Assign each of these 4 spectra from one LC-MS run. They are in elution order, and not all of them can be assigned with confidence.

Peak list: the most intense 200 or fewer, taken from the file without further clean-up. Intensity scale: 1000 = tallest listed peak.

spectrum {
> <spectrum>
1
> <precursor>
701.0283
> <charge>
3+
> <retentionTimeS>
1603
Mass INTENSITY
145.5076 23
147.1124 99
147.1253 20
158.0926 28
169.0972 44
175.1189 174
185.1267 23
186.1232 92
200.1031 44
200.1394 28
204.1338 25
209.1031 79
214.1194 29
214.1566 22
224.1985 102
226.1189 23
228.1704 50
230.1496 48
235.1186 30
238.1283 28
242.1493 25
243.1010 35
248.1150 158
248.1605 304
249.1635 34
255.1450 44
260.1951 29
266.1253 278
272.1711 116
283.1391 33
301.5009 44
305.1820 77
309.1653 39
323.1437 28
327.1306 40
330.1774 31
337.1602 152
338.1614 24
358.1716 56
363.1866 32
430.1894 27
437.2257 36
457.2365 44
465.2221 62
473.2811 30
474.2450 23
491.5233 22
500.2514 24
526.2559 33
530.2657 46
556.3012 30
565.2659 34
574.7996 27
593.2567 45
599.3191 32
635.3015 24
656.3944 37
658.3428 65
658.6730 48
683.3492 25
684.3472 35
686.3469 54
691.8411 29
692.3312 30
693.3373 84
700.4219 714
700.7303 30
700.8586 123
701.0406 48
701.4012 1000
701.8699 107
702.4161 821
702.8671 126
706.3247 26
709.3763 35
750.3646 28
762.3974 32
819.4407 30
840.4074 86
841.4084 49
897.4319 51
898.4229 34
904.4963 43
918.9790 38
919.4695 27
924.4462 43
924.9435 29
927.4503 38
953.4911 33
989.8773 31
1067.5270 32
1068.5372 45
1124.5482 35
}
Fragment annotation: 147.1124 -> y1 +K, 248.1605 -> y2 +T, 363.1866 -> y3 +D, 526.2559 -> y4 +Y, 840.4074 -> y7 +GKE, 953.4911 -> y8 +I, 1067.5270 -> y9 +N, 762.3974 -> y13++, 658.3428 -> y17+++, 266.1253 -> b3 +GAH, 337.1602 -> b4 +A, 465.2221 -> b5 +Q, 693.3373 -> b7 +LD, 750.3646 -> b8 +G, 574.7996 -> b11++ +K[Carbamidomethyl]VN, 927.4503 -> b17++, 230.1496 -> y2-H2O, 248.1150 -> b3-H2O, 238.1283 -> a3, 309.1653 -> a4, 437.2257 -> a5, 358.1716 -> internal DGK[Carbamidomethyl], 249.1635 -> y2 isotope, 338.1614 -> b4 isotope, 658.6730 -> y17+++ isotope, 841.4084 -> y7 isotope
Peptide call: GAHAQLDGK[Carbamidomethyl]VNIGKEYDTK, 0.55; or GAHAQLDGKVNIGK[Carbamidomethyl]EYDTK, 0.15
The doubt is over which residue is modified.

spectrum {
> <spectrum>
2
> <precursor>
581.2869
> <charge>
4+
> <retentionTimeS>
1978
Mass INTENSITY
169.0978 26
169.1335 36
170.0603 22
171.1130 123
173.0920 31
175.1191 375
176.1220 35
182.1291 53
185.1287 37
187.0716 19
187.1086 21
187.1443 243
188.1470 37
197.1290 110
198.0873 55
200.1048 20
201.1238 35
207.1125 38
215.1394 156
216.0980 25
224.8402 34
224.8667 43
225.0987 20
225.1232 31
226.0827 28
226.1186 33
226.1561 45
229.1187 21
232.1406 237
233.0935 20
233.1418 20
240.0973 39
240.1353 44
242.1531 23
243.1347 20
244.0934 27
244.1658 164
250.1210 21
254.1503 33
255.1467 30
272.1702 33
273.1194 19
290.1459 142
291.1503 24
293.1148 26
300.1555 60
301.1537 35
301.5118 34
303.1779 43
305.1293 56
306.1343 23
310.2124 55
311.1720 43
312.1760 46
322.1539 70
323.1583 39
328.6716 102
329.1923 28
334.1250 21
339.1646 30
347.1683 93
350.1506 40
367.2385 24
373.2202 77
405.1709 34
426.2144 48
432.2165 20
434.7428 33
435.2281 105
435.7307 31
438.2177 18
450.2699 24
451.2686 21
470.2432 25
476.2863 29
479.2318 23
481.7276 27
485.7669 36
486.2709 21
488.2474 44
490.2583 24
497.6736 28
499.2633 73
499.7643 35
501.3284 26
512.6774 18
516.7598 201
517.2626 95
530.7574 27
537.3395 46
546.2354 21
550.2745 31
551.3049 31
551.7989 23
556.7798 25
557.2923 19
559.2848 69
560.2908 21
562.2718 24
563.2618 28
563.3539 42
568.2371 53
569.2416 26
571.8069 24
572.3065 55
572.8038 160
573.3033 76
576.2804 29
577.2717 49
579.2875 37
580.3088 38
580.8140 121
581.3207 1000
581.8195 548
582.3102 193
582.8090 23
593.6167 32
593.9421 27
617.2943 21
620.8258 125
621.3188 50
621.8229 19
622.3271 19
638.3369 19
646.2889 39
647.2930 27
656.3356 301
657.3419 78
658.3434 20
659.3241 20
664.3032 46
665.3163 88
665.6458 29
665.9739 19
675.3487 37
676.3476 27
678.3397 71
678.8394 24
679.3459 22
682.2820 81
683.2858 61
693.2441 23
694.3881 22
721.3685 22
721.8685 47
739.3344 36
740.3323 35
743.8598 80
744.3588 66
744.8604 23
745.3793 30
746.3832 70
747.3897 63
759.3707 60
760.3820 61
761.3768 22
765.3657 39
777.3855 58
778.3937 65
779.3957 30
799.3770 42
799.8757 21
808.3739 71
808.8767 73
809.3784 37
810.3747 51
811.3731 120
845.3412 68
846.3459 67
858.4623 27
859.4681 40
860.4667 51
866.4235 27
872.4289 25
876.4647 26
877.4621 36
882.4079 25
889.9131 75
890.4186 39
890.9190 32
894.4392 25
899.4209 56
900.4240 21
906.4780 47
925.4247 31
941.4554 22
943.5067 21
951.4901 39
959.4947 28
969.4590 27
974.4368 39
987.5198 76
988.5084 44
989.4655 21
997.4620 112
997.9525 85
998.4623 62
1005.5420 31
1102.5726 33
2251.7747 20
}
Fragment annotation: 175.1191 -> y1 +R, 232.1406 -> y2 +G, 501.3284 -> y4 +IR, 434.7428 -> y7++ +HTE, 499.2633 -> y8++ +E, 556.7798 -> y9++ +D, 620.8258 -> y10++ +K, 678.3397 -> y11++ +D, 743.8598 -> y12++ +M, 808.3739 -> y13++ +E, 889.9131 -> y14++ +Y, 593.6167 -> y14+++, 925.4247 -> y15++ +A, 617.2943 -> y15+++, 997.4620 -> y17++ +GS, 665.3163 -> y17+++, 215.1394 -> b2 +IT, 490.2583 -> y8-H2O++, 799.3770 -> y13-H2O++, 197.1290 -> b2-H2O, 310.2124 -> b3-H2O, 367.2385 -> b4-H2O, 187.1443 -> a2, 198.0873 -> internal GSA-H2O, 216.0980 -> internal GSA, 176.1220 -> y1 isotope, 188.1470 -> a2 isotope, 233.1418 -> y2 isotope, 499.7643 -> y8++ isotope, 665.6458 -> y17+++ isotope, 665.9739 -> y17+++ 2nd isotope, 678.8394 -> y11++ isotope, 679.3459 -> y11++ 2nd isotope, 744.3588 -> y12++ isotope, 744.8604 -> y12++ 2nd isotope, 799.8757 -> y13-H2O++ isotope, 808.8767 -> y13++ isotope, 809.3784 -> y13++ 2nd isotope, 890.4186 -> y14++ isotope, 890.9190 -> y14++ 2nd isotope
Peptide call: ITIGSAYEMDKDEHTEIRGR selected as M+1, 0.99
Chemical formula: C97H157N29O35S

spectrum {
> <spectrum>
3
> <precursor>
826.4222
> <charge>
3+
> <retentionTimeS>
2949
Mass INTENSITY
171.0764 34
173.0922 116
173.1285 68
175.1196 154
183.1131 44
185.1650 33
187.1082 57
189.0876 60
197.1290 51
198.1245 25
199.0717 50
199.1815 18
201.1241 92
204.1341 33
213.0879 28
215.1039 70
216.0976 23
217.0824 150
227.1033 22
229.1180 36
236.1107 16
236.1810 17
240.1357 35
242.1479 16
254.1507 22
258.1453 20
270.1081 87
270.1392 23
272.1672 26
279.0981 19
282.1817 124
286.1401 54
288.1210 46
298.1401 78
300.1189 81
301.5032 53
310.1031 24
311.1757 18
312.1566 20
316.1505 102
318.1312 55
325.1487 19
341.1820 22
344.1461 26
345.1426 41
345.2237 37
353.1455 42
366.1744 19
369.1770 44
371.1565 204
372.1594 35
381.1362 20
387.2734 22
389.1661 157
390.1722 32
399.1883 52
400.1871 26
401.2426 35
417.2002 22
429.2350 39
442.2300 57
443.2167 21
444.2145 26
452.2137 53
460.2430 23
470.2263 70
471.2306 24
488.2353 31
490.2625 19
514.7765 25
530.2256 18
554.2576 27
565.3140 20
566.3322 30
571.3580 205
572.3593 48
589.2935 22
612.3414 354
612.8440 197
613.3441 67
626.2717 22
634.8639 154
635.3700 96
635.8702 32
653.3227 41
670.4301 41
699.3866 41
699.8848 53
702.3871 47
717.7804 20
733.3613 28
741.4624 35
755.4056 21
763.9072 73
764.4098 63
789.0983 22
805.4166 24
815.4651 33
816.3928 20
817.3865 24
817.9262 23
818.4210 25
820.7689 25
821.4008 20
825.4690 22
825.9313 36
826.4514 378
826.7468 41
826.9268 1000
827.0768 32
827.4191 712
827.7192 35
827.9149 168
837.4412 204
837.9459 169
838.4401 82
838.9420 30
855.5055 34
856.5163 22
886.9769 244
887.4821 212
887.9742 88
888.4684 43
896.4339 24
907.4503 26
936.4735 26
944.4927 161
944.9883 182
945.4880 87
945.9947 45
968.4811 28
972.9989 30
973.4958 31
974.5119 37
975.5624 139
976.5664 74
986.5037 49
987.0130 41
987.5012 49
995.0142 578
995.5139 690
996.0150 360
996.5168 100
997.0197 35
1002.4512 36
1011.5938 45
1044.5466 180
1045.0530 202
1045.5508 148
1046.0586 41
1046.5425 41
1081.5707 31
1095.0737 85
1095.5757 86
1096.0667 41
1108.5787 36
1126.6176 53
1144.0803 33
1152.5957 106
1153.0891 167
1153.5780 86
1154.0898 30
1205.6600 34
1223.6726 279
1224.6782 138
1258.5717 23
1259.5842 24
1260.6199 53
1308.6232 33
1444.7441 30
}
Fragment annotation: 175.1196 -> y1 +R, 565.3140 -> y5, 975.5624 -> y9, 566.3322 -> y10++ +R, 634.8639 -> y11++ +H, 699.3866 -> y12++ +E, 763.9072 -> y13++ +E, 837.4412 -> y14++ +F, 886.9769 -> y15++ +V, 944.4927 -> y16++ +D, 995.0142 -> y17++ +T, 1044.5466 -> y18++ +V, 1095.0737 -> y19++ +T, 1152.5957 -> y20++ +D, 173.0922 -> b2 +AT, 288.1210 -> b3 +D, 389.1661 -> b4 +T, 488.2353 -> b5 +V, 986.5037 -> y17-NH3++, 1144.0803 -> y20-NH3++, 270.1081 -> b3-H2O, 371.1565 -> b4-H2O, 470.2263 -> b5-H2O, 460.2430 -> a5, 173.1285 -> internal TV-CO, 183.1131 -> internal TV-H2O, 187.1082 -> internal DV-CO, 189.0876 -> internal TD-CO, 197.1290 -> internal PV, 199.0717 -> internal TD-H2O, 201.1241 -> internal TV, 215.1039 -> internal DV, 217.0824 -> internal TD, 240.1357 -> internal TGV-H2O, 258.1453 -> internal TGV, 298.1401 -> internal DTV-H2O, 300.1189 -> internal TDT-H2O, 316.1505 -> internal DTV, 318.1312 -> internal TDT, 417.2002 -> internal TDTV, 372.1594 -> b4-H2O isotope, 390.1722 -> b4 isotope, 471.2306 -> b5-H2O isotope, 635.3700 -> y11++ isotope, 635.8702 -> y11++ 2nd isotope, 699.8848 -> y12++ isotope, 764.4098 -> y13++ isotope, 837.9459 -> y14++ isotope, 838.4401 -> y14++ 2nd isotope, 838.9420 -> y14++ 3rd isotope, 887.4821 -> y15++ isotope, 944.9883 -> y16++ isotope, 945.4880 -> y16++ 2nd isotope, 945.9947 -> y16++ 3rd isotope, 976.5664 -> y9 isotope, 987.0130 -> y17-NH3++ isotope, 995.5139 -> y17++ isotope, 996.0150 -> y17++ 2nd isotope, 996.5168 -> y17++ 3rd isotope, 1045.0530 -> y18++ isotope, 1045.5508 -> y18++ 2nd isotope, 1046.0586 -> y18++ 3rd isotope, 1095.5757 -> y19++ isotope, 1153.0891 -> y20++ isotope
Peptide call: ATDTVTDVFEEHRPVLTGVAYR selected as M+1, 0.99
Chemical formula: C109H170N30O36
Species: Streptomyces peucetius

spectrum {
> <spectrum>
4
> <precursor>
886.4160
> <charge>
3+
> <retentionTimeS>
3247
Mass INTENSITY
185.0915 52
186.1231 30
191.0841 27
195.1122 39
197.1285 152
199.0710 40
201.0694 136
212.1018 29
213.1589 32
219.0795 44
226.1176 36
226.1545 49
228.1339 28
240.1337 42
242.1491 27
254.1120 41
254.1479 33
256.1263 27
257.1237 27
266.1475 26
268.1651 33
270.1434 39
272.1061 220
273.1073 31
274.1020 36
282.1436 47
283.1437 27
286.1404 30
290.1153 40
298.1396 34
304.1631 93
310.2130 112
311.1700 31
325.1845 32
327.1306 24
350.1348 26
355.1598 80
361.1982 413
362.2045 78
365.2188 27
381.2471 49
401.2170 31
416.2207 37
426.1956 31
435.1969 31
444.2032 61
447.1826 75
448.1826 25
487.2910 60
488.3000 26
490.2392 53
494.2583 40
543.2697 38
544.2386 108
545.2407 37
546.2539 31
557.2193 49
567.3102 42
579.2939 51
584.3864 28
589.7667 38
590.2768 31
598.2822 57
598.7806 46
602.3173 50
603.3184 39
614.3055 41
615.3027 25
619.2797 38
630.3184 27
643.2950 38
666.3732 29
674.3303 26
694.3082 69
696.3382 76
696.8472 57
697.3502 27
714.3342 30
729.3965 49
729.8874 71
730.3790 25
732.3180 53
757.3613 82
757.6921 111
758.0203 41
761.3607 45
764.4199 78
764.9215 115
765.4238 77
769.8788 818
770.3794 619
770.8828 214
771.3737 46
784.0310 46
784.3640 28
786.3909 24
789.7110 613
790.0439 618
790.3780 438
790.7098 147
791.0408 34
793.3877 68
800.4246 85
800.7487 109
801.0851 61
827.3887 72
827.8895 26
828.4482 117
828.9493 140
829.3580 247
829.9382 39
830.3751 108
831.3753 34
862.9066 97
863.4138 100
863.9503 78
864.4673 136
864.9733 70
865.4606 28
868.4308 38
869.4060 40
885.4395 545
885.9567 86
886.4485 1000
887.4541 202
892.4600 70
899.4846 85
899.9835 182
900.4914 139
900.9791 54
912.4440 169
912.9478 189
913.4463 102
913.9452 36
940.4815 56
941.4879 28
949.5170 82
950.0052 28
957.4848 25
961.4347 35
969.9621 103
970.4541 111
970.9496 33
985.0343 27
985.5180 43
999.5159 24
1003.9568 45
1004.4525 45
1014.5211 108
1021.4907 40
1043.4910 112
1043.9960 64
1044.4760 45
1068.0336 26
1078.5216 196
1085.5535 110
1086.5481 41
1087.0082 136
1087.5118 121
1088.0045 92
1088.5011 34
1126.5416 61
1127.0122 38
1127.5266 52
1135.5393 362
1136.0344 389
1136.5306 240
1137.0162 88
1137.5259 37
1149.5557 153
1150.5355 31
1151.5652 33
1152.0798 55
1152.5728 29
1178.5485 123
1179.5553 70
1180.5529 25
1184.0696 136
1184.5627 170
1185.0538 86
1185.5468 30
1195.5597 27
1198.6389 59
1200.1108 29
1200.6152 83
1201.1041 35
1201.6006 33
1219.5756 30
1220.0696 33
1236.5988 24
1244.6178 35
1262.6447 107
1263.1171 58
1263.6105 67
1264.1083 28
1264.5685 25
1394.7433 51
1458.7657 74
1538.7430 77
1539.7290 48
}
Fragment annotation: 361.1982 -> y2 +WR, 490.2392 -> y3 +E, 619.2797 -> y4 +E, 961.4347 -> y7 +GRE, 1195.5597 -> y9 +PH, 598.2822 -> y9++, 696.3382 -> y11++ +PV, 1538.7430 -> y12 +F, 769.8788 -> y12++, 827.3887 -> y13++ +D, 862.9066 -> y14++ +A, 912.4440 -> y15++ +V, 969.9621 -> y16++ +D, 1043.4910 -> y17++ +F, 1087.0082 -> y18++ +S, 1135.5393 -> y19++ +P, 1184.0696 -> y20++ +P, 789.7110 -> y20+++, 1219.5756 -> y21++ +A, 1263.1171 -> y22++ +S, 219.0795 -> b2 +MS, 290.1153 -> b3 +A, 444.2032 -> y6-NH3++, 1178.5485 -> y9-NH3, 589.7667 -> y9-NH3++, 761.3607 -> y12-NH3++, 1126.5416 -> y19-H2O++, 1127.0122 -> y19-NH3++, 201.0694 -> b2-H2O, 272.1061 -> b3-H2O, 191.0841 -> a2, 256.1263 -> internal SAP, 266.1475 -> internal APP, 282.1436 -> internal PPS, 286.1404 -> internal DVA, 350.1348 -> internal SFD, 544.2386 -> internal REEE, 546.2539 -> internal PSFDV, 273.1073 -> b3-H2O isotope, 362.2045 -> y2 isotope, 545.2407 -> internal REEE isotope, 598.7806 -> y9++ isotope, 770.3794 -> y12++ isotope, 770.8828 -> y12++ 2nd isotope, 790.0439 -> y20+++ isotope, 790.3780 -> y20+++ 2nd isotope, 790.7098 -> y20+++ 3rd isotope, 827.8895 -> y13++ isotope, 863.4138 -> y14++ isotope, 912.9478 -> y15++ isotope, 913.4463 -> y15++ 2nd isotope, 913.9452 -> y15++ 3rd isotope, 1043.9960 -> y17++ isotope, 1087.5118 -> y18++ isotope, 1088.0045 -> y18++ 2nd isotope, 1088.5011 -> y18++ 3rd isotope, 1136.0344 -> y19++ isotope, 1136.5306 -> y19++ 2nd isotope, 1179.5553 -> y9-NH3 isotope, 1180.5529 -> y9-NH3 2nd isotope, 1184.5627 -> y20++ isotope, 1220.0696 -> y21++ isotope, 1263.6105 -> y22++ isotope, 1264.1083 -> y22++ 2nd isotope
Peptide call: MSAPPSFDVADFPVPHGREEEWR selected as M+1, 0.99
Chemical formula: C119H170N32O36S
Species: Streptomyces peucetius

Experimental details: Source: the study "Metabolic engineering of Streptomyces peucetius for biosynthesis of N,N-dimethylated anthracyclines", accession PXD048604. Sampled organism(s): Streptomyces peucetius subsp. caesius. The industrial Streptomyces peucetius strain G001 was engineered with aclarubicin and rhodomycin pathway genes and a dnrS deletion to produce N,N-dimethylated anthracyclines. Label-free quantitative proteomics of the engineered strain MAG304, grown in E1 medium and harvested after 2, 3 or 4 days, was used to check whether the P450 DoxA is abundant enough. Enzymatic digestion was performed using trypsin. Run on Q Exactive HF, fragmented with HCD.